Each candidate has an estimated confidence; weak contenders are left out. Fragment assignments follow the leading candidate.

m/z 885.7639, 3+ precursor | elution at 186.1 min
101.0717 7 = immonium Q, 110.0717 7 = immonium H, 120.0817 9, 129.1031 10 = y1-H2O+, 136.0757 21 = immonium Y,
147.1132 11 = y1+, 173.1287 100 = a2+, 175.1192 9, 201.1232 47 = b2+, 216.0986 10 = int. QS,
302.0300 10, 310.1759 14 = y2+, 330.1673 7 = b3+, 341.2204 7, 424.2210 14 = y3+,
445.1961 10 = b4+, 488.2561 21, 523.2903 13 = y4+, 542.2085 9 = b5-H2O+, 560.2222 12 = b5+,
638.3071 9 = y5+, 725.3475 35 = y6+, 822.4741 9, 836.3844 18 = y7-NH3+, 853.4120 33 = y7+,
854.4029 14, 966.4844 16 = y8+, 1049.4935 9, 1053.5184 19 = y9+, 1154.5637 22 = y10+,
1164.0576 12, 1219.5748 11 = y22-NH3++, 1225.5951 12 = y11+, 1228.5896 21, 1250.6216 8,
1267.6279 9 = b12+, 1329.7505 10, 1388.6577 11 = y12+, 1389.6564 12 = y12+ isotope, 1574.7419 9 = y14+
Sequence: SLEDDISLAHSVYATSLQSDVNYK
Certainty: 0.99
Modifications: none
Theoretical neutral mass: 2654.2712 Da
Precursor mass error: -0.5 ppm
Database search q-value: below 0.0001
Protein: Nebulin-related-anchoring protein (NRAP, Q86VF7)
Residues: 1081-1104
Taxon: Homo sapiens
Neutral mass: 2654.270 Da
Order not shown by the fragments: S1-L2, I6-H10, S11-V12

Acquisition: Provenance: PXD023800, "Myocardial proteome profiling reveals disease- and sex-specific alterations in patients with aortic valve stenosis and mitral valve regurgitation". Sample origin: Homo sapiens. The sample: run type: pooled QC; method: Q Exactive HF-X, label-free data-dependent acquisition, unfractionated. Protease: trypsin. Precursor fragmentation: HCD.